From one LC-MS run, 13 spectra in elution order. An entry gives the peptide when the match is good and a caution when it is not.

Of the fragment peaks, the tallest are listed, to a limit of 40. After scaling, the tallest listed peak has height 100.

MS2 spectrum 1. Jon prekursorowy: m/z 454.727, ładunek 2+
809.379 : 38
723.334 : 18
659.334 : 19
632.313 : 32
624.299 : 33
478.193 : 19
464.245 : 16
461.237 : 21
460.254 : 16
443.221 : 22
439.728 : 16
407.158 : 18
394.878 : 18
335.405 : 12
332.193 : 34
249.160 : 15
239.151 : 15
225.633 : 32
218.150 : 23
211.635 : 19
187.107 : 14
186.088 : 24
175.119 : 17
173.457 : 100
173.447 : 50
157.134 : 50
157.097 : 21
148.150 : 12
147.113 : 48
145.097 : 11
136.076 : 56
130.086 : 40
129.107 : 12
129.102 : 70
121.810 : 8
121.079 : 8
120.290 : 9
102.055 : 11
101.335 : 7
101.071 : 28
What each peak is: 147.11 y1 +K, 218.15 y2 +A, 332.19 y3 +N, 461.24 y4 +E, 624.30 y5 +Y, 809.38 y7 +GQ, 157.10 b2 +VG, 130.09 y1-NH3, 443.22 y4-H2O, 129.10 a2, 407.16 YEN internal, 478.19 GQYE internal, 101.07 imm. Q, 102.06 imm. E, 136.08 imm. Y
Suggested sequence: VGQYENAK
Estimated confidence: very strong
Runners-up: none

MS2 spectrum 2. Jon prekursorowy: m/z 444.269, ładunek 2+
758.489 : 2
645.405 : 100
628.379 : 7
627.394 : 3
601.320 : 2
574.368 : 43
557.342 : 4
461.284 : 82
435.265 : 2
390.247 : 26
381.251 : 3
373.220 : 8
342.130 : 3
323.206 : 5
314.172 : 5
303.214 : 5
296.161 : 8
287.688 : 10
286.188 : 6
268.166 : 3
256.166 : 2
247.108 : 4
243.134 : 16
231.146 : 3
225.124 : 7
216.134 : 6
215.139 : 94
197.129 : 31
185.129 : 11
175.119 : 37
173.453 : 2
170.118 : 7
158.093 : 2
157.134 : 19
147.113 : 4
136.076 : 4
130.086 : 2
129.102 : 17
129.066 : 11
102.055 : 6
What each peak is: 175.12 y1 +R, 303.21 y2 +K, 390.25 y3 +S, 461.28 y4 +A, 231.15 y4^2+, 574.37 y5 +L, 287.69 y5^2+, 645.41 y6 +A, 323.21 y6^2+, 758.49 y7 +I, 243.13 b2 +EI, 314.17 b3 +A, 158.09 y1-NH3, 286.19 y2-NH3, 373.22 y3-NH3, 557.34 y5-NH3, 627.39 y6-H2O, 628.38 y6-NH3, 225.12 b2-H2O, 296.16 b3-H2O, 102.06 a1, 215.14 a2, 435.27 precursor-H2O^2+, 157.13 IA-CO internal, 185.13 IA internal, 216.13 SK internal, 256.17 ALA internal
Suggested sequence: EIALASKR
Estimated confidence: very strong
Runners-up: none

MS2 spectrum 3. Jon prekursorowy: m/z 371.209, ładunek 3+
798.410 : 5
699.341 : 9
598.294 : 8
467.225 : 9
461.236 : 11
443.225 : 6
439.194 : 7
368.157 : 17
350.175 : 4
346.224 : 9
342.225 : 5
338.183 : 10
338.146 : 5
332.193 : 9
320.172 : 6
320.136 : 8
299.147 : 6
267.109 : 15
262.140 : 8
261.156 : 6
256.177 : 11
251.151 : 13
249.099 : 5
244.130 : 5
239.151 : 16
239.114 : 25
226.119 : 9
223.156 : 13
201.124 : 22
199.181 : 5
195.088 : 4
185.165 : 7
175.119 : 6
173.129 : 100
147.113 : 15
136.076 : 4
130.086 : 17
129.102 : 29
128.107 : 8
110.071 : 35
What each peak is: 147.11 y1 +K, 261.16 y2 +N, 332.19 y3 +A, 461.24 y4 +E, 598.29 y5 +H, 699.34 y6 +T, 350.18 y6^2+, 798.41 y7 +V, 201.12 b2 +IS, 129.10 y1-H2O, 130.09 y1-NH3, 244.13 y2-NH3, 443.23 y4-H2O, 173.13 a2, 239.11 TH internal, 249.10 HE-H2O internal, 267.11 HE internal, 320.14 HEA-H2O internal, 320.17 VTH-H2O internal, 338.15 HEA internal, 338.18 VTH internal, 368.16 THE internal, 439.19 THEA internal, 467.23 VTHE internal, 110.07 imm. H
Suggested sequence: ISIVTHEANK
Estimated confidence: very strong
Runners-up: none

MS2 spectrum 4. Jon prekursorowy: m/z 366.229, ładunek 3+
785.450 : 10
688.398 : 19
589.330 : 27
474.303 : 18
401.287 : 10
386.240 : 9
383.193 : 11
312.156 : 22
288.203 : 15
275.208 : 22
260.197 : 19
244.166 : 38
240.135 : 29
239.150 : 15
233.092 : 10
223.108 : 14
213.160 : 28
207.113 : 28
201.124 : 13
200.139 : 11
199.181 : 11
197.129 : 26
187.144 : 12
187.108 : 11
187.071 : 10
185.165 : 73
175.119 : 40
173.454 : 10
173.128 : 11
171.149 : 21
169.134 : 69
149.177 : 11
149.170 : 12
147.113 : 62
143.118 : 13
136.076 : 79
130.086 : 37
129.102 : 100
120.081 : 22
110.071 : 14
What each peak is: 147.11 y1 +K, 275.21 y2 +K, 474.30 y4 +AQ, 589.33 y5 +D, 688.40 y6 +V, 785.45 y7 +P, 213.16 b2 +LV, 129.10 y1-H2O, 130.09 y1-NH3, 386.24 y3-NH3, 185.17 a2, 312.16 PVD internal, 383.19 PVDA internal
Suggested sequence: LVVPVDAQKK
Estimated confidence: very strong
Runners-up: none

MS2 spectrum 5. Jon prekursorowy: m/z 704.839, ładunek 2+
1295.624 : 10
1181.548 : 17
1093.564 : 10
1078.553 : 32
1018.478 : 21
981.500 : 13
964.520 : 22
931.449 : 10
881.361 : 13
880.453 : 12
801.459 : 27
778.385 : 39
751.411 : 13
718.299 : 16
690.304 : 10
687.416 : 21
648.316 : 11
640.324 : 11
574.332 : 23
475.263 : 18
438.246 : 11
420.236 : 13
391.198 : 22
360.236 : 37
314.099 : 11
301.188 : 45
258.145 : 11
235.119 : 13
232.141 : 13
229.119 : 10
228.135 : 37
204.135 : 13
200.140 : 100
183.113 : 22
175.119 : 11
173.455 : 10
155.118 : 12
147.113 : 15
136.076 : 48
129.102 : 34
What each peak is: 147.11 y1 +K, 204.14 y2 +G, 301.19 y3 +P, 438.25 y4 +H, 640.32 y6 +MA, 931.45 y8 +YQ, 1018.48 y9 +S, 1181.55 y10 +Y, 228.14 b2 +NL, 391.20 b3 +Y, 129.10 y1-H2O, 420.24 y4-H2O, 200.14 a2, 235.12 HP internal, 136.08 imm. Y
Suggested sequence: NLYSYQMAHPGK
Estimated confidence: very strong
Runners-up: none

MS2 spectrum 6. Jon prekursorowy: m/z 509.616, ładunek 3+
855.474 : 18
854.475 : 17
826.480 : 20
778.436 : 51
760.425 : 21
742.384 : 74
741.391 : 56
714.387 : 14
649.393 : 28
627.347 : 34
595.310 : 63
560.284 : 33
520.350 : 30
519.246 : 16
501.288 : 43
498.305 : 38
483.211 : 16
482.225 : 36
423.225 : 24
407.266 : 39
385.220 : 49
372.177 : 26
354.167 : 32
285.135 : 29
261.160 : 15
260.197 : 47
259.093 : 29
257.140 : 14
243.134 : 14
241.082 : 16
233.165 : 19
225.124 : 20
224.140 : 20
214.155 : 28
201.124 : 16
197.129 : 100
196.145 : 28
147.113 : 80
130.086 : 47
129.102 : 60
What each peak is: 147.11 y1 +K, 423.23 y3 +FE, 560.28 y4 +H, 385.22 b3 +RVE, 498.31 b4 +I, 627.35 b5 +E, 741.39 b6 +N, 854.48 b7 +L, 129.10 y1-H2O, 130.09 y1-NH3, 826.48 a7, 354.17 EIE-H2O internal, 372.18 EIE internal, 855.47 b7 13C
Suggested sequence: RVEIENLIHFEK
Estimated confidence: very strong
Runners-up: none

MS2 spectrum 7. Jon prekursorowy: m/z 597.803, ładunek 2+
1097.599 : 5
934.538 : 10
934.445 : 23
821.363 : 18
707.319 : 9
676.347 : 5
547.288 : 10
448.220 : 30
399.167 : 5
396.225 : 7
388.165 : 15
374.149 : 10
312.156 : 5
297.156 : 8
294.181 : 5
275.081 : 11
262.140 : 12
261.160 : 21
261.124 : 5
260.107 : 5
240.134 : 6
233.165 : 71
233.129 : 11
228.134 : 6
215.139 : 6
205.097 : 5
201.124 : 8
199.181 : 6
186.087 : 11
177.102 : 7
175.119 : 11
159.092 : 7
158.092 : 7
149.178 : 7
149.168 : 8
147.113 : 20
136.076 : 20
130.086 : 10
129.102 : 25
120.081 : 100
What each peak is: 147.11 y1 +K, 262.14 y2 +D, 448.22 y3 +W, 547.29 y4 +V, 707.32 y5 +C[Carbamidomethyl], 821.36 y6 +N, 934.45 y7 +L, 261.16 b2 +FL, 129.10 y1-H2O, 130.09 y1-NH3, 233.17 a2, 228.13 LN internal, 260.11 C[Carbamidomethyl]V internal, 275.08 NC[Carbamidomethyl] internal, 374.15 NC[Carbamidomethyl]V internal, 388.17 LNC[Carbamidomethyl] internal, 120.08 imm. F, 159.09 imm. W
Suggested sequence: FLLNC[Carbamidomethyl]VWDK
Estimated confidence: very strong
Runners-up: none

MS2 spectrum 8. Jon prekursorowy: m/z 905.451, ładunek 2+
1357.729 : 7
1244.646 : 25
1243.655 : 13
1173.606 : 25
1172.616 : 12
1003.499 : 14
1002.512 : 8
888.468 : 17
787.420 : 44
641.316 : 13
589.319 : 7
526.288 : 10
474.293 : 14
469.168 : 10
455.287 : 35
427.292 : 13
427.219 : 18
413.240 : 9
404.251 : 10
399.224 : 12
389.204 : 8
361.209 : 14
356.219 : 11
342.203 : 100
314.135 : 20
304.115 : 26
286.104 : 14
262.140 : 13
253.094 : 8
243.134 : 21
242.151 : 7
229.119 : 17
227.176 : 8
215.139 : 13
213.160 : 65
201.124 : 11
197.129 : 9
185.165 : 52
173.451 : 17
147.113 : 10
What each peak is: 147.11 y1 +K, 469.17 b4
Suggested sequence: TDHDIYYSDVLELVK
Estimated confidence: weak
Runners-up: none

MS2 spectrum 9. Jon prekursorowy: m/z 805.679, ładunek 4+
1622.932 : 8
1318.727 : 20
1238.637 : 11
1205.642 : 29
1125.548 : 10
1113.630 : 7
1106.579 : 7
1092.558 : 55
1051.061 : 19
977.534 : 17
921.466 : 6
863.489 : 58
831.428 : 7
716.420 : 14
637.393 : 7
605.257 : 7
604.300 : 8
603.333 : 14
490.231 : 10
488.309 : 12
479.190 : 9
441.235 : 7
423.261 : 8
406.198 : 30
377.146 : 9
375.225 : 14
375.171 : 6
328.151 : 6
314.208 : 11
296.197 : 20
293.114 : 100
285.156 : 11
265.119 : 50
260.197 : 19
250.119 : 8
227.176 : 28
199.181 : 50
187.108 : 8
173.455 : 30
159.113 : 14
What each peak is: 260.20 y2 +LK, 423.26 y3 +Y, 637.39 y5 +TL, 863.49 y7 +PE, 1113.63 y9 +HI, 1622.93 y13, 1051.06 y17^2+, 227.18 b2 +LL, 314.21 b3 +S, 1106.58 y18-NH3^2+, 296.20 b3-H2O, 199.18 a2, 285.16 GIN internal, 328.15 PET internal, 375.17 SVMG internal, 441.24 IPET internal, 479.19 PEDH internal, 604.30 PETLY internal
Suggested sequence: LLSVMGINYQPEDHPWILHIPETLYLK
Estimated confidence: strong
Runners-up: none
Probably co-isolated: YELIDNFLDIDLK (2+), giving 293.11 b2, 375.23 y3, 406.20 b3, 488.31 y4, 603.33 y5, 716.42 y6, 977.53 y8, 1092.56 y9, 1205.64 y10, 1318.73 y11

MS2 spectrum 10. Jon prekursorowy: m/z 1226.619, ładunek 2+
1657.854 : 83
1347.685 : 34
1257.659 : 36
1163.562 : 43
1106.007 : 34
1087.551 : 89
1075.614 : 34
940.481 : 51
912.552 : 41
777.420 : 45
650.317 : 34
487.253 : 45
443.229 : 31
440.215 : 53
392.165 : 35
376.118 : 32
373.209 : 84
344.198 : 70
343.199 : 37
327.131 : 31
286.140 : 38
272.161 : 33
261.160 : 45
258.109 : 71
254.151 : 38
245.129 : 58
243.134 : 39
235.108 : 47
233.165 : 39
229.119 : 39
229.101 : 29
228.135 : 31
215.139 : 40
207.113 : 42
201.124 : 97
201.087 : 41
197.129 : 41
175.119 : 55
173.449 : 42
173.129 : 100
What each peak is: 373.21 y3 +PEK, 487.25 y4 +N, 650.32 y5 +Y, 1163.56 y10, 1347.69 y12 +AL, 235.11 b2 +SF, 1087.55 b10-H2O, 207.11 a2, 286.14 IGD internal, 344.20 PFV internal
Suggested sequence: SFIGDEPFVIALGDDIIYNPEK
Estimated confidence: strong
Runners-up: none

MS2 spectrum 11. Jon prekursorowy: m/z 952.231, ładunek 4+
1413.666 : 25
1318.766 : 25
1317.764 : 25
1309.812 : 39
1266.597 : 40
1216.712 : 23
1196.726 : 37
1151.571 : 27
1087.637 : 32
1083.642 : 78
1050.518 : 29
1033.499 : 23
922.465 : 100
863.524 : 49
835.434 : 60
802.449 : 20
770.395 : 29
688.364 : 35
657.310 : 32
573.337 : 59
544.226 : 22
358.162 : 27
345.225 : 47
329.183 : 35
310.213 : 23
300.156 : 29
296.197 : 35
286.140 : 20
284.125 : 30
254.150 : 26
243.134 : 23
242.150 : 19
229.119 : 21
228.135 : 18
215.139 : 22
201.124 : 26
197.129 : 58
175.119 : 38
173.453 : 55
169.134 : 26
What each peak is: 175.12 y1 +R, 345.23 y3 +AV, 573.34 y5 +LD, 688.36 y6 +D, 835.43 y7 +F, 922.47 y8 +S, 1050.52 y9 +Q, 1151.57 y10 +T, 1266.60 y11 +D, 1413.67 y12 +F, 329.18 b4, 1033.50 y9-NH3, 254.15 b3-H2O, 228.14 GLG internal, 286.14 DAV internal, 300.16 EGL internal
Suggested sequence: ASLGLGGITSQLVSLHEEGLMDALFDTQSFDLDAVR
Estimated confidence: strong
Runners-up: none

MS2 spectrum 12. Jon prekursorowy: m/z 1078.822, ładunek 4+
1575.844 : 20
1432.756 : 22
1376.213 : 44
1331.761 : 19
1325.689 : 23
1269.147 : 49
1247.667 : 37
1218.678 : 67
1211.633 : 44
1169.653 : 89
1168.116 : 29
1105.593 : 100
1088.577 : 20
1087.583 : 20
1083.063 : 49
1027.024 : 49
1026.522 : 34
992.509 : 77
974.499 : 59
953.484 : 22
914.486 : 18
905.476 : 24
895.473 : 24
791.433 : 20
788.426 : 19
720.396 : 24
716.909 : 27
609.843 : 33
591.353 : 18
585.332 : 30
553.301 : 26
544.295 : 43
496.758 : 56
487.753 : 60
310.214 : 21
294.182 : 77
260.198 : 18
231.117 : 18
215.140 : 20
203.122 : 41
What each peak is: 260.20 y2 +LK, 914.49 y8, 1169.65 y10 +VR, 585.33 y10^2+, 1575.84 y13 +KYD, 788.43 y13^2+, 895.47 y15^2+ +VD, 1026.52 y17^2+ +FD, 1083.06 y18^2+ +L, 1168.12 y20^2+ +GI, 1211.63 y21^2+ +S, 1269.15 y22^2+ +D, 1325.69 y23^2+ +L, 1376.21 y24^2+ +T, 1432.76 y25^2+ +I, 231.12 b2 +MV, 203.12 a2, 294.18 VPP internal, 591.35 PPVPSI internal, 1027.02 y17^2+ 13C
Suggested sequence: MVPPVPSIEANSLLITLDSGILFDVDKYDVRPEAEEVLK
Estimated confidence: strong
Runners-up: none

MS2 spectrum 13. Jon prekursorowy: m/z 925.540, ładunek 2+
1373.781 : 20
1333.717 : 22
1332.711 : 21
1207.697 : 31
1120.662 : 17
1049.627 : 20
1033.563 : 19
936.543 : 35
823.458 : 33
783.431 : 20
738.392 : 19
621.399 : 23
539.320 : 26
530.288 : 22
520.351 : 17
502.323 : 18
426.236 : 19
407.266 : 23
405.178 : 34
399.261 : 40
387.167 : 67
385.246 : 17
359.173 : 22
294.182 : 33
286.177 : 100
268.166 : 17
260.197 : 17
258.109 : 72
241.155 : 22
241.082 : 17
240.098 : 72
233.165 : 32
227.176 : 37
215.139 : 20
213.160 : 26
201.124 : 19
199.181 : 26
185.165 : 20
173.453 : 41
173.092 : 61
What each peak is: 294.18 y2 +FK, 407.27 y3 +L, 520.35 y4 +L, 621.40 y5 +T, 823.46 y7 +SD, 936.54 y8 +L, 1049.63 y9 +I, 1120.66 y10 +A, 1207.70 y11 +S, 173.09 b2 +TA, 286.18 b3 +L, 399.26 b4 +L, 268.17 b3-H2O, 385.25 LSAI internal
Suggested sequence: TALLMLSAILSDTLLFK
Estimated confidence: very strong
Runners-up: none
Probably co-isolated: EQFIADLEAMTVLELK (2+), giving 258.11 b2, 260.20 y2, 405.18 b3, 502.32 y4, 1033.56 y9, 1332.71 y12

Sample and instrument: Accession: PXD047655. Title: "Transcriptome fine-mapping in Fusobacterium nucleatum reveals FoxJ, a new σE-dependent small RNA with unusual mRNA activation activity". Organism: Fusobacterium nucleatum subsp. nucleatum ATCC 23726. Sample details: strain: ATCC 23726; material: cells; genome: NZ_CP028109.1. The peptides come from proteins digested with trypsin. For these measurements the instrument was Orbitrap Fusion and fragmentation was done by HCD.